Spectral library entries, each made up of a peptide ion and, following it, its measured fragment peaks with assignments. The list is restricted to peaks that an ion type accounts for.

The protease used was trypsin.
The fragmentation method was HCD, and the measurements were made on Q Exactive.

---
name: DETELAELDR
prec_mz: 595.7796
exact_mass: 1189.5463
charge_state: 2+
x: [102.06,175.12,201.09,203.10,213.09,217.08,231.10,245.08,290.15,328.11,346.12,403.23,457.16,464.74,475.17,532.28,603.31,716.40,827.42,845.44,946.48]
intensity: [14,53,10,17,11,62,30,64,10,28,17,24,22,8,10,44,99,100,9,53,60]
annotation: ["imm(E)","y_1","internal-AE","internal-ET-CO","internal-ET-H2O","a_2","internal-ET","b_2","y_2","b_3-H2O","b_3","y_3","b_4-H2O","y_8-H2O²⁺","b_4","y_4","y_5","y_6","y_7-H2O","y_7","y_8"]
Assignment confidence: near certain

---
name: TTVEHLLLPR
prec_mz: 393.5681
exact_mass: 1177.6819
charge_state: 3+
x: [110.07,175.11,175.12,255.15,272.17,374.75,439.27,488.80,498.34,539.33,611.42,748.48,877.53]
intensity: [100,20,47,20,50,64,28,20,95,32,77,32,34]
annotation: ["imm(H)","a_2","y_1","y_2-NH3","y_2","y_6²⁺","y_7²⁺","y_8²⁺","y_4","y_9²⁺","y_5","y_6","y_7"]
Assignment confidence: near certain